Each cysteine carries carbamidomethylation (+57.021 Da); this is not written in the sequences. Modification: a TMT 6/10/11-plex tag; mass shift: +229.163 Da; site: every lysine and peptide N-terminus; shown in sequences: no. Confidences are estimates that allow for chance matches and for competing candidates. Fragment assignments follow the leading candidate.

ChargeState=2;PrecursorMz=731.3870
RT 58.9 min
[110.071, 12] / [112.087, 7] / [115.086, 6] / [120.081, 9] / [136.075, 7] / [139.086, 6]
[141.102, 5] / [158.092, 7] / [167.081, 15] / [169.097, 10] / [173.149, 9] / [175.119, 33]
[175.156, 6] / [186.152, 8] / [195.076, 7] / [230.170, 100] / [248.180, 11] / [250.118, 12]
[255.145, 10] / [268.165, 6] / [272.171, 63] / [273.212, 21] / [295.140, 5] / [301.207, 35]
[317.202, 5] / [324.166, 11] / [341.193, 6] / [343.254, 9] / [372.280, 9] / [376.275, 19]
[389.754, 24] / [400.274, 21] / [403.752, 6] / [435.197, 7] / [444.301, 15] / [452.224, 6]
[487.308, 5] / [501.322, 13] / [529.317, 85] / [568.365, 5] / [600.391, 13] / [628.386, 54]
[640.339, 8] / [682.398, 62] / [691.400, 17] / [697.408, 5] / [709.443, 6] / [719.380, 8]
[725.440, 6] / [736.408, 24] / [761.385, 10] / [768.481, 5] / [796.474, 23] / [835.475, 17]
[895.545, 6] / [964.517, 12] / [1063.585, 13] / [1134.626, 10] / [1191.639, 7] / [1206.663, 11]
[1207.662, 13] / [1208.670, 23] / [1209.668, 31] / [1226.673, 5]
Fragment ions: 175.119 y1 +R, 272.171 y2 +P, 301.207 b1 +A, 400.274 b2 +V, 529.317 b3 +E, 628.386 b4 +V, 725.440 b5 +P, 796.474 b6 +A, 895.545 b7 +V, 158.092 y1-17, 255.145 y2-17, 341.193 y3-98, 736.408 y7-98, 835.475 y8-98, 964.517 y9-98, 1063.585 y10-98, 273.212 a1, 372.280 a2, 501.322 a3, 600.391 a4, 768.481 a6, 682.398 precursor-98^2+, 141.102 internal-PA-28, 169.097 internal-PA, 268.165 internal-VPA, 112.087 immonium R-17, 230.170 cleaved tag
Match: AVEVPAVQS(ph)PR (firm, 99%)
Mods: phosphorylation on S9; Elemental formula: C58[13C]4H106N16[15N]O21P; Precursor mass error: +0.2 ppm; Bond coverage: 9 of 10; From protein: Sororin (CDCA5, Q96FF9); Observed mass: 1460.759 Da

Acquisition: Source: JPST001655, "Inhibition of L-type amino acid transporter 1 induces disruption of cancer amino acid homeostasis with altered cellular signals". Source species: Homo sapiens. Sample details: material: biliary tract cancer cells; strain: KKU-100; time: 15 min; extract: Fe(III)-IMAC phosphopeptide enrichment. Digestion protease: trypsin. The experiment used Q Exactive as its mass spectrometer.